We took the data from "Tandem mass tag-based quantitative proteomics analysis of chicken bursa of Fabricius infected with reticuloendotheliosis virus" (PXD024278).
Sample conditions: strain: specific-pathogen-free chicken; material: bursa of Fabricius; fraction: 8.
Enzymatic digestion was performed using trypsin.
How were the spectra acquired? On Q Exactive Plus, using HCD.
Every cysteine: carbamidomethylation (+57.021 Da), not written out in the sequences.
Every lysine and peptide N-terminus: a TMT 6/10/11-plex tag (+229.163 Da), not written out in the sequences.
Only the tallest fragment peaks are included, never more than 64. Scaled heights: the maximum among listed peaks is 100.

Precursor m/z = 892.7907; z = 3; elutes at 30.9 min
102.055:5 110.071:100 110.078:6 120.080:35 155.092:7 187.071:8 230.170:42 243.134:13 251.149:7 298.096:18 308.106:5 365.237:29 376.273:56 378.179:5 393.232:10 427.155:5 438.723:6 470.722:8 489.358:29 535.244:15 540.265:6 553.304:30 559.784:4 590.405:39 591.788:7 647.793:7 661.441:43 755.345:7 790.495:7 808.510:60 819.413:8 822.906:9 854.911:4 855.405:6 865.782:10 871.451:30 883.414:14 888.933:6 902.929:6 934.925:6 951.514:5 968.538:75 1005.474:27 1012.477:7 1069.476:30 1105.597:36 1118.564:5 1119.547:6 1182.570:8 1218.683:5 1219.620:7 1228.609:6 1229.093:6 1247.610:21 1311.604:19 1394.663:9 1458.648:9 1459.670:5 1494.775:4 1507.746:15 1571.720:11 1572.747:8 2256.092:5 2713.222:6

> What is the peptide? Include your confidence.
YM[+15.9949]NTQGEIEFLHCFATLK
P(correct): 0.99

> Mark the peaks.
110.071 is imm(H), 968.538 is y6, 808.510 is y5, 376.273 is y1, 661.441 is y4, 230.170 is tag ion, 590.405 is y3, 1105.597 is y7, 120.080 is imm(F), 871.451 is prec-CH4SO+++, 553.304 is y7++, 1069.476 is b7, 489.358 is y2, 365.237 is a1, 1005.474 is b7-CH4SO, 1247.610 is b9-CH4SO, 1311.604 is b9, 298.096 is internal-HC, 1507.746 is b11-CH4SO, 883.414 is b5, 243.134 is internal-EI, 393.232 is b1, 187.071 is internal-GE, 1182.570 is b8, 819.413 is b5-CH4SO, 251.149 is internal-LH, 790.495 is y5-H2O, 934.925 is b13++, 540.265 is b2, 1118.564 is b8-CH4SO, 102.055 is imm(E), 951.514 is y6-NH3, 1218.683 is y8, 308.106 is internal-CF, 854.911 is b12++

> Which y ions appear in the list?
y1, y2, y3, y4, y5, y6, y7 and y8.

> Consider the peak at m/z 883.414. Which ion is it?
The annotation at m/z 883.414 is b5, which stands for the first 5 residues (YMNTQ), charge 1+.

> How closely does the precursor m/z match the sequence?
theoretical_mz=892.7904; error=+0.4 ppm.